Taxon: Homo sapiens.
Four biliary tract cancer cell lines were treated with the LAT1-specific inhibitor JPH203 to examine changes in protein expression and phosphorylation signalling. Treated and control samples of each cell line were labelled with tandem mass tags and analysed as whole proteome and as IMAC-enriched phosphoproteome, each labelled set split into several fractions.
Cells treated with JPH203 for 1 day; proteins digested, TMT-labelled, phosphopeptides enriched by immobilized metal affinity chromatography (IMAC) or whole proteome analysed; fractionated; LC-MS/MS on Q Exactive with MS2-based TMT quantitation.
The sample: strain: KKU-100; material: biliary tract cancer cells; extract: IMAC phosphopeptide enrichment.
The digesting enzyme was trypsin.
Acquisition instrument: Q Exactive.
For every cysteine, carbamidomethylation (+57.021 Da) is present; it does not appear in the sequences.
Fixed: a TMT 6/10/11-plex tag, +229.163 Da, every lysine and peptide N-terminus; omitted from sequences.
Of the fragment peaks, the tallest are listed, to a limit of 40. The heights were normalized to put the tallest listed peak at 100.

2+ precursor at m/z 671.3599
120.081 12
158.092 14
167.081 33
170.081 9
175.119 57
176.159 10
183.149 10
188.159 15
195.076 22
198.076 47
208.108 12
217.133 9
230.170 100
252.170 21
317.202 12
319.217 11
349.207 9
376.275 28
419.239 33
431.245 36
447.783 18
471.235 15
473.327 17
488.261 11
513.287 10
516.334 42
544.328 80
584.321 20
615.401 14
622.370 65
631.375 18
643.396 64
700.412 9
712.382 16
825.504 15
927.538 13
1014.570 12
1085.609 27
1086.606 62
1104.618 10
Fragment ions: y1 +R at 175.119, y3 +PF at 419.239, b1 +S at 317.202, b3 +GG at 431.245, b4 +I at 544.328, b5 +V at 643.396, y1-NH3 at 158.092, y4-H3PO4 at 488.261, y6-H3PO4 at 700.412, y9-H3PO4 at 927.538, b7-H3PO4 at 825.504, a4 at 516.334, a5 at 615.401, precursor-H3PO4(2+) at 622.370, immonium F at 120.081, whole tag at 230.170
Suggested sequence: SGGIVIS[Phospho]PFR, probability 0.99
Mods: phosphorylation on S7 | Mass error: -0.3 ppm | Bond coverage: 6 of 9 | Protein: Coiled-coil domain-containing protein 6 (CCDC6, Q16204) | Measured neutral mass: 1340.705 Da